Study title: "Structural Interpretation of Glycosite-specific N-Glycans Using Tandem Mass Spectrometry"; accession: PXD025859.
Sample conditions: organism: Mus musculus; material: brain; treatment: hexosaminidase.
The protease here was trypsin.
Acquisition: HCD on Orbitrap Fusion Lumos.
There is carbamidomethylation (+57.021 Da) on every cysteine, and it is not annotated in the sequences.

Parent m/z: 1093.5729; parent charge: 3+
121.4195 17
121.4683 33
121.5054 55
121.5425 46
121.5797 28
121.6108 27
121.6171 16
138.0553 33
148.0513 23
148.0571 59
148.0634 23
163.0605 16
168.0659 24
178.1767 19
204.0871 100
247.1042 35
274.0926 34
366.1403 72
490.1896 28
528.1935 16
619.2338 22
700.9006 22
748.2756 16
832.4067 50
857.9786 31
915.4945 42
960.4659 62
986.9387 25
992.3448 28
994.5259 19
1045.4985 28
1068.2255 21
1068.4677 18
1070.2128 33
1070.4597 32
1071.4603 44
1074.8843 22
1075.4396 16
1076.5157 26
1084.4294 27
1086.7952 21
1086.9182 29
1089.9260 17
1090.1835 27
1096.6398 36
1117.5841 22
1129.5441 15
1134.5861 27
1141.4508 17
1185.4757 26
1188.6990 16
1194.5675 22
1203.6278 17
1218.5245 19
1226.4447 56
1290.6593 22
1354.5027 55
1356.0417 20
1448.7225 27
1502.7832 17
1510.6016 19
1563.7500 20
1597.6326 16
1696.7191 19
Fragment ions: 700.90 b13²⁺, 857.98 b17²⁺, 915.49 b18²⁺, 994.53 b20²⁺, 1045.50 y21²⁺, 1129.54 y23²⁺, 1203.63 y11, 1290.66 y12, 1448.72 y14, 1563.75 y15
First choice: KKPTPIQLNPAPDGSAVN[Deamidated]GTSSAETNLEALQK isolated at M+1
How sure: 0.30
Other possibilities: none
Neutral mass: 3277.697 Da (M+1 peak)